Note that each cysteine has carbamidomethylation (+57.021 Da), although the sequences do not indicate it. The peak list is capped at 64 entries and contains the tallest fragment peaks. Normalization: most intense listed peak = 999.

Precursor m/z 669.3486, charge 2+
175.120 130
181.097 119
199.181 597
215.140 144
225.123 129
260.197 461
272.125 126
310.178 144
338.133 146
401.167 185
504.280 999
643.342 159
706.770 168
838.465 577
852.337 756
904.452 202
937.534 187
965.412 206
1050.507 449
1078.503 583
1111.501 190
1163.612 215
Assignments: 260.197 [y2+] | 272.125 [b3+] | 401.167 [b4+] | 838.465 [y8+] | 852.337 [b9+] | 937.534 [y9+] | 965.412 [b10+] | 1050.507 [a11+] | 1078.503 [b11+]
Best candidate: VGDEVGTGDLILK with a sodium ion in place of a proton (+21.982 Da); the site is not settled (probable)
Neutral mass: 1336.683 Da

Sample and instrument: The sample was obtained from Pseudomonas aeruginosa PAO1. Recorded for this sample: material: cells; medium: M9 minimal medium; time: 16 h (mid-log phase). Proteins were digested with trypsin. The spectra were recorded on Q Exactive.